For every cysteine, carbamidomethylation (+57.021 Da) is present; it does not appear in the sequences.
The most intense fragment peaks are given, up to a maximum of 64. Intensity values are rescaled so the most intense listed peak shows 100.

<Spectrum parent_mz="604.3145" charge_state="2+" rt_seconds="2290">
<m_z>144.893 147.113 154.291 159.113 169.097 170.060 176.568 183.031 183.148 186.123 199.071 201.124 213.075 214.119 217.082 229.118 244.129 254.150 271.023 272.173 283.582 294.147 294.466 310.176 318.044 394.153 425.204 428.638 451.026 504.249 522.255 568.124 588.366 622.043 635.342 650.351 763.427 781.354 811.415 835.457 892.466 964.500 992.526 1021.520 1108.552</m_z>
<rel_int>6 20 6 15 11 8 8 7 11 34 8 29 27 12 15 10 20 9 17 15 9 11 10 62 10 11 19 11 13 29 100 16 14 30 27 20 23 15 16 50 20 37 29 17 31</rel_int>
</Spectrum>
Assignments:
m/z 147.11: y1+
m/z 310.18: y2+
m/z 425.20: y3+
m/z 522.26: y4+
m/z 635.34: y5+
m/z 835.46: y7+
m/z 964.50: y8+
m/z 244.13: b3+
m/z 504.25: y4-H2O+
Candidates:
1. SGVESILPN(+0.98)YK (high, 99%)
Modifications: deamidation on N9; Calculated mass: 1206.6132 Da; Precursor error: +1.0 ppm; Cleavages seen: 7 of 10; Order taken from the database: S1-V3, S5-I6

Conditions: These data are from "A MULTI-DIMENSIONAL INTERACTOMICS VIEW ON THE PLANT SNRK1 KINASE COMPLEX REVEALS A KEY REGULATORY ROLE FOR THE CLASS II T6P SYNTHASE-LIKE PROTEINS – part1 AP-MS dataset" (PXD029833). The sample under study is from Arabidopsis thaliana. The digestion used trypsin.